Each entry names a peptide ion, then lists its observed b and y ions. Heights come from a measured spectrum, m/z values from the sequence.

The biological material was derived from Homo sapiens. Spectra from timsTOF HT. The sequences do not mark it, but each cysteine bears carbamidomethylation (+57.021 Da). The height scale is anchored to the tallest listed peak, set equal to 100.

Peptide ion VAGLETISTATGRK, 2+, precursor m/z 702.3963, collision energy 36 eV
(470.261, 57) = b5
(532.320, 83) = y5
(571.309, 77) = b6
(633.368, 81) = y6
(684.393, 100) = b7
(720.400, 96) = y7
(833.484, 73) = y8
(934.532, 64) = y9
(1063.574, 46) = y10

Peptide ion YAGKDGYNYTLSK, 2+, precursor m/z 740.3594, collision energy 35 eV
(234.145, 39) = y2
(420.224, 93) = b4
(535.251, 56) = b5
(725.383, 38) = y6
(755.336, 66) = b7
(869.379, 100) = b8
(888.446, 75) = y7
(945.468, 62) = y8
(1060.495, 61) = y9
(1133.490, 75) = b10

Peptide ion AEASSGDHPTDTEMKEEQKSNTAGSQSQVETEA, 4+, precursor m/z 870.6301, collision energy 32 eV
(201.087, 87) = b2
(320.145, 34) = y3
(359.156, 31) = b4
(449.188, 100) = y4
(548.256, 30) = y5
(763.347, 15) = y7
(843.849, 79) = b16 2+
(891.405, 15) = y8
(978.437, 55) = y9
(1036.447, 16) = b19 2+
(1068.423, 12) = b11
(1106.496, 11) = y11
(1359.083, 24) = b26 2+

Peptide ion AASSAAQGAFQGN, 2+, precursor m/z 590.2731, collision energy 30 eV
(388.183, 82) = b5
(465.209, 78) = y4
(587.278, 59) = b7
(715.337, 33) = b9
(792.363, 53) = y8
(862.405, 48) = b10
(990.464, 62) = b11
(1047.485, 100) = b12

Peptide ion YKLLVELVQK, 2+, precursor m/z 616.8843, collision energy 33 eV
(292.166, 23) = b2
(374.240, 53) = y3
(405.250, 34) = b3
(518.334, 45) = b4
(616.366, 28) = y5
(617.402, 12) = b5
(715.435, 100) = y6
(828.519, 37) = y7
(941.603, 38) = y8
(1069.698, 33) = y9

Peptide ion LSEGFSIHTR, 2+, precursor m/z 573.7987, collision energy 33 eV
(413.226, 64) = y3
(613.342, 64) = y5
(760.410, 100) = y6
(817.432, 57) = y7
(946.474, 60) = y8
(1033.506, 60) = y9

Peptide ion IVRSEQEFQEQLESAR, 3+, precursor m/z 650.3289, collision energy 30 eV
(333.188, 37) = y3
(357.201, 89) = b6 2+
(369.261, 16) = b3
(421.722, 67) = b7 2+
(462.231, 25) = y4
(480.741, 40) = y8 2+
(495.256, 34) = b8 2+
(559.285, 32) = b9 2+
(575.315, 21) = y5
(585.336, 23) = b5
(623.807, 36) = b10 2+
(703.373, 100) = y6
(713.394, 31) = b6
(744.378, 43) = b12 2+
(808.899, 54) = b13 2+
(832.416, 25) = y7
(842.437, 10) = b7
(868.914, 40) = y14 2+
(960.474, 35) = y8
(989.505, 27) = b8
(1107.543, 10) = y9
(1117.564, 36) = b9

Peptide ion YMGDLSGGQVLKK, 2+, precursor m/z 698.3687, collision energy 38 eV
(275.208, 23) = y2
(295.111, 14) = b2
(352.133, 22) = b3
(388.292, 37) = y3
(467.159, 15) = b4
(487.360, 18) = y4
(580.244, 10) = b5
(667.276, 27) = b6
(672.440, 21) = y6
(724.297, 10) = b7
(729.462, 32) = y7
(816.494, 100) = y8
(909.377, 18) = b9
(929.578, 22) = y9
(1008.445, 8) = b10
(1044.605, 10) = y10
(1101.626, 93) = y11
(1121.530, 7) = b11
(1232.667, 10) = y12

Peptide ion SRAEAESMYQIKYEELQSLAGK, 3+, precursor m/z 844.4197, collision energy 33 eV
(475.287, 25) = y5
(603.346, 72) = y6
(689.882, 83) = y12 2+
(779.372, 67) = b13 2+
(843.893, 100) = b14 2+
(845.473, 45) = y8
(862.372, 64) = b8
(1025.436, 70) = b9
(1153.494, 21) = b10

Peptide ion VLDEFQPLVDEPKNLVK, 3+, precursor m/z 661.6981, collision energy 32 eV
(328.187, 81) = b3
(457.229, 33) = b4
(626.369, 42) = y11 2+
(690.398, 56) = y12 2+
(732.356, 44) = b6
(763.932, 100) = y13 2+
(827.499, 56) = y7
(828.454, 61) = y14 2+
(829.409, 49) = b7
(885.967, 55) = y15 2+
(942.493, 49) = b8
(942.509, 86) = y16 2+
(942.525, 25) = y8
(1041.594, 47) = y9
(1251.731, 54) = y11

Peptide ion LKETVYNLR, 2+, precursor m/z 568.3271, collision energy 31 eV
(242.186, 100) = b2
(371.229, 90) = b3
(402.246, 54) = y3
(565.309, 67) = y4
(664.378, 82) = y5
(765.425, 73) = y6
(894.468, 64) = y7

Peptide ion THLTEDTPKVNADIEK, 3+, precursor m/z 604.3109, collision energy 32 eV
(239.114, 100) = b2
(352.198, 37) = b3
(453.246, 38) = b4
(507.285, 54) = y9 2+
(557.809, 52) = y10 2+
(582.288, 26) = b5
(615.322, 25) = y11 2+
(697.315, 46) = b6
(711.847, 76) = b13 2+
(788.415, 19) = y7
(798.363, 36) = b7
(1013.563, 26) = y9

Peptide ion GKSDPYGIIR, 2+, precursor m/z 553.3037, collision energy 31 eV
(388.183, 36) = b4
(401.287, 34) = y3
(458.309, 30) = y4
(718.425, 100) = y6
(818.404, 31) = b8
(833.452, 25) = y7
(920.484, 36) = y8
(931.488, 13) = b9

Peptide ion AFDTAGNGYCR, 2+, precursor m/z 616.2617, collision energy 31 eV
(334.140, 37) = b3
(498.213, 58) = y3
(506.225, 79) = b5
(555.234, 48) = y4
(563.246, 28) = b6
(669.277, 100) = y5
(726.299, 21) = y6
(797.336, 85) = y7
(897.374, 24) = b9
(898.384, 38) = y8
(1013.411, 48) = y9